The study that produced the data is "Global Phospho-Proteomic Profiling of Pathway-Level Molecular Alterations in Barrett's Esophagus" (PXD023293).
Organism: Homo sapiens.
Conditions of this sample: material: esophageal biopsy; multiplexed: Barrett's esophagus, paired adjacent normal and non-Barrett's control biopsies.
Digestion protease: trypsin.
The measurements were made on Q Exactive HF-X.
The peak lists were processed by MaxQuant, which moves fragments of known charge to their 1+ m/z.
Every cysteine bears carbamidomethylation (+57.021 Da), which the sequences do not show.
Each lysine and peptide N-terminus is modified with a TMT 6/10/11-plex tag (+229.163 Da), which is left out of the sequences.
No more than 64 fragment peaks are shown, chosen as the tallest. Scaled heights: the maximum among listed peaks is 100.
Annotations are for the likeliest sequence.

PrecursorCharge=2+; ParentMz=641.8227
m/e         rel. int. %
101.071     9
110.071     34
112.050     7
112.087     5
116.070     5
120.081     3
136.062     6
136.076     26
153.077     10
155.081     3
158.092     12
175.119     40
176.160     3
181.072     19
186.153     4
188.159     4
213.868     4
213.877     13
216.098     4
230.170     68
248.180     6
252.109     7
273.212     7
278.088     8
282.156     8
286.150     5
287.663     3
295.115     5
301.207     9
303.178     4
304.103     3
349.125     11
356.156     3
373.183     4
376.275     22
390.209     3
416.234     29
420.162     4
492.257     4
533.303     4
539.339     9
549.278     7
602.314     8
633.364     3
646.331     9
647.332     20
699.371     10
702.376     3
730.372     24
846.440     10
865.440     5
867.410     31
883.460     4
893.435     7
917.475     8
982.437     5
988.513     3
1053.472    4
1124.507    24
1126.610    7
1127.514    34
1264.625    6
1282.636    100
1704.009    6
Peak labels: 101.071 [immonium Q], 112.087 [immonium R-NH3], 136.076 [immonium Y], 158.092 [y(1)-NH3], 175.119 [y(1)], 230.170 [whole tag], 273.212 [a(1)], 286.150 [y(2)-NH3], 301.207 [b(1)], 303.178 [y(2)], 373.183 [y(3)-NH3], 390.209 [y(3)], 416.234 [b(2)], 602.314 [b(3)], 702.376 [a(4)], 730.372 [b(4)], 865.440 [a(5)], 867.410 [y(6)], 893.435 [b(5)], 982.437 [y(7)], 1282.636 [precursor]
ID: ADWQYSQR (confidence 99%)
Chemical formula: C54[13C]4H84N15[15N]O17
Matched intensity: 52%
Bonds covered: 7 of 7
Protein match: Alpha/beta hydrolase domain-containing protein 17C (ABHD17C, Q6PCB6)
Organism: Homo sapiens
Observed mass: 1281.631 Da